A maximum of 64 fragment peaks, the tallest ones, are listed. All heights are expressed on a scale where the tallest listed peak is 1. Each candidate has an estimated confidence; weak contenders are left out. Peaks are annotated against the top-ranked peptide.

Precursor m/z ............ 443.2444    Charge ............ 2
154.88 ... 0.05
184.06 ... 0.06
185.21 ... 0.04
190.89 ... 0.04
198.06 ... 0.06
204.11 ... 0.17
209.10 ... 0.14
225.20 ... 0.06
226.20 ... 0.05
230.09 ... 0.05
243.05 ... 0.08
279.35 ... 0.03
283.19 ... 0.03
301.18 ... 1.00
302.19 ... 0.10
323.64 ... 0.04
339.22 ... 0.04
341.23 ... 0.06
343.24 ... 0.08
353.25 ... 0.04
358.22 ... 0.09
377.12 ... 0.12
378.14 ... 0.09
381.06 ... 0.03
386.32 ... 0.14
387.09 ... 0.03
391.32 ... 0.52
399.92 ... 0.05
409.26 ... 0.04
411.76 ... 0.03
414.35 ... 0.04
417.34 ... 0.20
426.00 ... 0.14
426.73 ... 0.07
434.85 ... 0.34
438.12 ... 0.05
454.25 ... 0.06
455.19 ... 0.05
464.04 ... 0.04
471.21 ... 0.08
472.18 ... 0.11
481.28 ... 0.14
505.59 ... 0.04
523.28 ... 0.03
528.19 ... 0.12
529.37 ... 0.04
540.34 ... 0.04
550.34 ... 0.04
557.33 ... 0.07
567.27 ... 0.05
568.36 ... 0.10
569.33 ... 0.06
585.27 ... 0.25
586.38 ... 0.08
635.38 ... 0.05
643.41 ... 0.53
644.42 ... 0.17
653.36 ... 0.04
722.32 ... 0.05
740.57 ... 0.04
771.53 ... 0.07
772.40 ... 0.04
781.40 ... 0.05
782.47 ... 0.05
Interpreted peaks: 204.11 is y2, 225.20 is b2-H2O, 243.05 is b2, 283.19 is y3-H2O, 301.18 is y3, 358.22 is b3, 386.32 is y7++, 414.35 is y4, 454.25 is b4-H2O, 472.18 is b4, 528.19 is y5, 529.37 is y5 isotope, 567.27 is b5-H2O, 585.27 is b5, 586.38 is b5 isotope, 643.41 is y6, 644.42 is y6 isotope, 722.32 is b7-NH3
Candidate: NKDNIPGK
Probability correct: 99%
Also possible: n/a
PTMs: none
Formula: C37H64N12O13
Calculated monoisotopic mass: 884.4716 Da
Precursor error: +3.0 ppm
Order taken from the database: G7-K8

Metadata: Experimental condition: organism: enrichment culture (Acetobacterium wieringae and Comamonas sp.); material: cells; medium: H2/bicarbonate minimal medium; treatment: no isoprene; time: 10 days. Digestion was done with trypsin. Fragment spectra were generated by HCD and measured on Orbitrap Fusion Lumos. Fragment tolerance: 0.5 m/z.